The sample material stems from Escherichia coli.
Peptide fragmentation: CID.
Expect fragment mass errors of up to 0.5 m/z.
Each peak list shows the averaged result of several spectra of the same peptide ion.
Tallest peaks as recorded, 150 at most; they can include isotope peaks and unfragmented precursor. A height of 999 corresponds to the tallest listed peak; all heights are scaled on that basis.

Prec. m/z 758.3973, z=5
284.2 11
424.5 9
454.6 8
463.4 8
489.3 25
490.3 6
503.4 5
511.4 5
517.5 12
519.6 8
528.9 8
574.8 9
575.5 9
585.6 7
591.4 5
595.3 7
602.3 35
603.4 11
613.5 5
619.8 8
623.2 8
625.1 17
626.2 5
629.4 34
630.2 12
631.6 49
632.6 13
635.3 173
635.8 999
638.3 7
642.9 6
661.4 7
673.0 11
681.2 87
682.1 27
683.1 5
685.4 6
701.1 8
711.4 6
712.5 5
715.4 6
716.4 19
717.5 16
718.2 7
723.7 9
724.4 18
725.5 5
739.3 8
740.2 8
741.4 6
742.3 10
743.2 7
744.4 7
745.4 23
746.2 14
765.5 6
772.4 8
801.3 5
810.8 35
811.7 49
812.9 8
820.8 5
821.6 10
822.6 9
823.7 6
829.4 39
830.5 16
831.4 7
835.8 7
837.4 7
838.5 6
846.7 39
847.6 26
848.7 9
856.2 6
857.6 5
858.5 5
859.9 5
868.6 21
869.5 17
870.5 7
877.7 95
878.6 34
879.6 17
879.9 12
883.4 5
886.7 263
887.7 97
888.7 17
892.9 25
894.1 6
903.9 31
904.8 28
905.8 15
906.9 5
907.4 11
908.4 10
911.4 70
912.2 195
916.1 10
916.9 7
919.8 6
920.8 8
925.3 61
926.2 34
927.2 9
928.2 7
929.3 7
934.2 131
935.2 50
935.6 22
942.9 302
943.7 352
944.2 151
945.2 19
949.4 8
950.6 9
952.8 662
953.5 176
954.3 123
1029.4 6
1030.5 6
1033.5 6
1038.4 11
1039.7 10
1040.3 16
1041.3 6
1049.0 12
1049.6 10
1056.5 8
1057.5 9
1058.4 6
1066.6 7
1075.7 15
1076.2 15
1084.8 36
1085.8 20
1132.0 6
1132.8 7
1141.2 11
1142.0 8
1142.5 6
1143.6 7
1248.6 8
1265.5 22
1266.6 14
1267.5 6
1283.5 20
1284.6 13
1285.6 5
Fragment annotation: y11^2 631.6 | y17^3 635.8 | y12^2 681.2 | y15^2 846.7 | b17-18^2 877.7 | b17^2 886.7 | y16^2 903.9 | b18-18^2 934.2 | b18^2 or b27^3 942.9 | y17^2 952.8 | b21^2 1084.8 | b12 1283.5 | b12 M+1 1284.6
Sequence: ELEKLENSLGGIKDMGGLPDALFVIDADHEHIAIK, probability 90%
Modifications: none; Theoretical neutral mass: 3786.9502 Da; Share of listed intensity explained: 48%; Species: Escherichia coli; Order taken from the database: E1-I12, K13-G17, L22-F23, I25-K35